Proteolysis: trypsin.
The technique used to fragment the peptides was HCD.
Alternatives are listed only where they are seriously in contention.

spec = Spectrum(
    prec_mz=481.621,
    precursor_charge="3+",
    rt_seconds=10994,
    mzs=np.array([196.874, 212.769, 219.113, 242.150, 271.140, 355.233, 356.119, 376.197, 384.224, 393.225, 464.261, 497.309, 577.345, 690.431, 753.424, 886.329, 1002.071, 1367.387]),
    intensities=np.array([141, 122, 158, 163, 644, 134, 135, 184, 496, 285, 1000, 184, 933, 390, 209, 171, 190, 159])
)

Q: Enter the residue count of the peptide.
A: 13 residues.

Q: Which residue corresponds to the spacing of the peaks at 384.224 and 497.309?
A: Taking the difference yields 113.085, in agreement with leucine or isoleucine (L/I), residue mass 113.084.

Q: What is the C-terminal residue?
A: That is arginine (R).

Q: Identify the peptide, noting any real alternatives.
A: AAQLIQQLLAFAR (99%)

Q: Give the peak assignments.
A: internal AF (219.11) | internal QL (242.15) | b3 (271.14) | internal QLI (355.23) | y3-NH3 (376.20) | b4 (384.22) | y3 (393.23) | y4 (464.26) | b5 (497.31) | y5 (577.35) | y6 (690.43) | b7 (753.42)

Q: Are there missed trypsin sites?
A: No missed cleavages.

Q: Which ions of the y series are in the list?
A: y3, y4, y5 and y6.

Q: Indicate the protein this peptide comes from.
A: histidine kinase (CT0531, Q8KF01), residues 375 to 387.